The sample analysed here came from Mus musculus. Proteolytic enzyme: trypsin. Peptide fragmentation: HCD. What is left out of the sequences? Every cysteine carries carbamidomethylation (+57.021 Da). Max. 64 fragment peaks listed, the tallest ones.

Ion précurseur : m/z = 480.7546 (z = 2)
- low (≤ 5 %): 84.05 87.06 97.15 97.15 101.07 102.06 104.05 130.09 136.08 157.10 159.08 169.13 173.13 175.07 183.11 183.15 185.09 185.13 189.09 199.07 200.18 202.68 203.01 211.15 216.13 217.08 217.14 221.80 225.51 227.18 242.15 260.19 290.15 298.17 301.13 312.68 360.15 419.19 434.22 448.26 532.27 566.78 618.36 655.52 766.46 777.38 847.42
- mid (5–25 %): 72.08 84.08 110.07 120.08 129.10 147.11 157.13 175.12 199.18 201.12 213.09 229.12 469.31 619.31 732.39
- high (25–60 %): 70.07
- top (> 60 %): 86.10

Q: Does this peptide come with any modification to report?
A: Negative.

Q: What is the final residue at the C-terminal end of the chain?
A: Arginine [R].

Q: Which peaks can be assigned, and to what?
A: 175.12 is y1 +R, 290.15 is y2 +D, 419.19 is y3 +E, 532.27 is y4 +L, 619.31 is y5 +S, 732.39 is y6 +L, 847.42 is y7 +D, 229.12 is b2 +LD, 201.12 is a2, 84.05 is imm. E-H2O, 86.10 is imm. L/I, 102.06 is imm. E

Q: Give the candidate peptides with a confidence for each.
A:
* LDLSLEDR, 0.99

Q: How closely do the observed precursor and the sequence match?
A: The error is +2.4 ppm, given a calculated m/z of 480.7535.